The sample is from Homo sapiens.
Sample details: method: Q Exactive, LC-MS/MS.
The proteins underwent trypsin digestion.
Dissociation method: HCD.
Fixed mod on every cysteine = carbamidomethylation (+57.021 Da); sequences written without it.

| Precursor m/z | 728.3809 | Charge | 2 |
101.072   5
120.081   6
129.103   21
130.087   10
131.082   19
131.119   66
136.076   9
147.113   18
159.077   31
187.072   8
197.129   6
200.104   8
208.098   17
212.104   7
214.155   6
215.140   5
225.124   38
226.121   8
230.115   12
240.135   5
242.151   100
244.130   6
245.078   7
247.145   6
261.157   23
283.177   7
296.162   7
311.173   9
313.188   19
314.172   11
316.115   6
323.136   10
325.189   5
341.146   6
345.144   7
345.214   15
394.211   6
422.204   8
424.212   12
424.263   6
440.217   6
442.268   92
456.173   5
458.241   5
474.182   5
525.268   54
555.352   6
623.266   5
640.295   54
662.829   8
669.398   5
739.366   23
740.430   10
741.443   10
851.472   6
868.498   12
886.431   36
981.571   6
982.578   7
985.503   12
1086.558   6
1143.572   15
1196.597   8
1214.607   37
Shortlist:
1. LQAGTVFVN[Deamidated]TYNK	99%
Molecular formula: C66H102N16O21 | Precursor mass error: +4.6 ppm | Observed mass: 1454.747 Da | Order not fixed by the main ion series: L1-Q2, T10-Y11
Fragment annotation:
101.072   5 imm. Q
120.081   6 imm. F
129.103   21 y1-H2O
130.087   10 y1-NH3
131.082   19 internal-GT-CO
131.119   66 unassigned
136.076   9 imm. Y
147.113   18 y1
159.077   31 internal-GT
187.072   8 unassigned
197.129   6 unassigned
200.104   8 internal-QA
208.098   17 unassigned
212.104   7 internal-AGT-H2O
214.155   6 a2
215.140   5 unassigned
225.124   38 b2-NH3
226.121   8 unassigned
230.115   12 internal-AGT
240.135   5 unassigned
242.151   100 b2
244.130   6 y2-NH3
245.078   7 unassigned
247.145   6 internal-VF
261.157   23 y2
283.177   7 unassigned
296.162   7 b3-NH3
311.173   9 unassigned
313.188   19 b3
314.172   11 unassigned
316.115   6 unassigned
323.136   10 unassigned
325.189   5 unassigned
341.146   6 unassigned
345.144   7 unassigned
345.214   15 unassigned
394.211   6 unassigned
422.204   8 unassigned
424.212   12 unassigned
424.263   6 unassigned
440.217   6 unassigned
442.268   92 unassigned
456.173   5 unassigned
458.241   5 unassigned
474.182   5 unassigned
525.268   54 y4
555.352   6 unassigned
623.266   5 y5-NH3
640.295   54 y5
662.829   8 y12-H2O^2
669.398   5 unassigned
739.366   23 y6
740.430   10 unassigned
741.443   10 unassigned
851.472   6 unassigned
868.498   12 unassigned
886.431   36 y7
981.571   6 unassigned
982.578   7 unassigned
985.503   12 y8
1086.558   6 y9
1143.572   15 y10
1196.597   8 y11-H2O
1214.607   37 y11